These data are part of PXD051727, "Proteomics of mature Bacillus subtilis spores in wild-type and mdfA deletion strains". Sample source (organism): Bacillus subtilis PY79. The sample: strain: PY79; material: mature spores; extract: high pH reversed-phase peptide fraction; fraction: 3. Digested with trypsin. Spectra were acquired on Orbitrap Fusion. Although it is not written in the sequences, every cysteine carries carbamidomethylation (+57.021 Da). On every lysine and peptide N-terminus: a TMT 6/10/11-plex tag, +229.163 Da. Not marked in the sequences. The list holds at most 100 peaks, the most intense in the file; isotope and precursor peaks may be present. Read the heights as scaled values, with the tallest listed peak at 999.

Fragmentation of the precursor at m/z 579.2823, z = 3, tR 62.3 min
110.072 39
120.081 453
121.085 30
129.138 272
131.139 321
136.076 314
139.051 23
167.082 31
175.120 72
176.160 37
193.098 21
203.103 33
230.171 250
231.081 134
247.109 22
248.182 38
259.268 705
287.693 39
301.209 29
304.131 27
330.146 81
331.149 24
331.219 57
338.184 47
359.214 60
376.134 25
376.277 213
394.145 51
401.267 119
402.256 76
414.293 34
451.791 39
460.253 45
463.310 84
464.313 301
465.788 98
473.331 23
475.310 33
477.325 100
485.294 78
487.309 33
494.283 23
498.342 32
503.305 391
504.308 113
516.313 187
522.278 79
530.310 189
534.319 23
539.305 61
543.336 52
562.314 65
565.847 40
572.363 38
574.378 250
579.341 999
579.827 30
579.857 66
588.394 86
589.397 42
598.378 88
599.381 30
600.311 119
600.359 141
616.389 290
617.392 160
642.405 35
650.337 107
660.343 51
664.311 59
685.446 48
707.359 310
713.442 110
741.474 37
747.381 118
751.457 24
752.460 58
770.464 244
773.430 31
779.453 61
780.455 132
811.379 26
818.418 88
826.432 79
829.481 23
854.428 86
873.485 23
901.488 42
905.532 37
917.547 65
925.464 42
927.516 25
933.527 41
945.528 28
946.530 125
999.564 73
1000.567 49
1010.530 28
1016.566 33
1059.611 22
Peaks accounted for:
175.120	y1+ +R
460.253	y4+ +GVE
664.311	y6+ +GM(+15.99)
811.379	y7+ +F
359.214	b1+ +E
522.278	b2+ +Y
650.337	b3+ +Q
707.359	b4+ +G
854.428	b5+ +F
925.464	b6+ +A
600.311	y6-CH4SO+
747.381	y7-CH4SO+
818.418	y8-CH4SO+
331.219	a1+
494.283	a2+
826.432	a5+
120.081	immonium F
136.076	immonium Y
230.171	intact tag
129.138	reporter
131.139	reporter
121.085	immonium F M+1
Likeliest peptide: EYQGFAFGM(+15.99)GVER (0.99)
Mods: oxidation on M9 | Formula: C75[13C]4H115N18[15N]O23S | Calculated mass: 1734.8238 Da | Precursor mass error: +0.7 ppm | Bond coverage: 9 of 12 | Protein's organism: Bacillus subtilis | Order taken from the database: G8-M9, G10-E12
Looks chimeric with: ALEGLGYTEPTK/3 at m/z 579.67, with y1+ 376.277, b2+ 414.293, y2+ 477.325, b3+ 543.336, y3+ 574.378, b4+ 600.359, b5+ 713.442, b6+ 770.464, b7+ 933.527